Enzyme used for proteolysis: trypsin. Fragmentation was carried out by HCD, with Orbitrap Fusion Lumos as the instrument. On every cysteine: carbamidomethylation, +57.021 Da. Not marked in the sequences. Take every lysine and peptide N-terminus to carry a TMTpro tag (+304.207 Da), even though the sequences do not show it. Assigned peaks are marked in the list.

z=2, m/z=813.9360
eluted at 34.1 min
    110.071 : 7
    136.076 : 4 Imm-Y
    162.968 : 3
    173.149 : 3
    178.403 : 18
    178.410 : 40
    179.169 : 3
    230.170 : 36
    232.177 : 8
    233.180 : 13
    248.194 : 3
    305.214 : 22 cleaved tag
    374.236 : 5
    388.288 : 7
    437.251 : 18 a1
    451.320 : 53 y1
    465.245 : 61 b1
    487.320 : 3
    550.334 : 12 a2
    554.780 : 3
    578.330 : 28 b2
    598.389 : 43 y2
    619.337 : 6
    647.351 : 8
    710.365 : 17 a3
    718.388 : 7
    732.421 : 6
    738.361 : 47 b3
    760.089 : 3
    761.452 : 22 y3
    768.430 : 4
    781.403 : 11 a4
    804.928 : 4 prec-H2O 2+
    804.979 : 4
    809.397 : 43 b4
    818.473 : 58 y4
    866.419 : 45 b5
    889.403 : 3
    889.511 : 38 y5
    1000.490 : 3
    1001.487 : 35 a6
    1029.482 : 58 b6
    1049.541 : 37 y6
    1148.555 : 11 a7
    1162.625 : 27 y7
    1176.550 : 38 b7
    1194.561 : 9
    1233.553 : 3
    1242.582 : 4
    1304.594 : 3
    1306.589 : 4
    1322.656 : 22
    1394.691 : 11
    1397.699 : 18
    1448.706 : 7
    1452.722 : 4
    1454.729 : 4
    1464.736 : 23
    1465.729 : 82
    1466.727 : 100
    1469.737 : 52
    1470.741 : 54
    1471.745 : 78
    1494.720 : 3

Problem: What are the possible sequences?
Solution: CLCAGYFK
Match confidence: secure

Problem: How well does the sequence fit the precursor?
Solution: theoretical_mz=813.9350; error=+1.2 ppm.

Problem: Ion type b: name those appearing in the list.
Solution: b1, b2, b3, b4, b5, b6 and b7.

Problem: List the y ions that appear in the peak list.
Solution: y1, y2, y3, y4, y5, y6 and y7.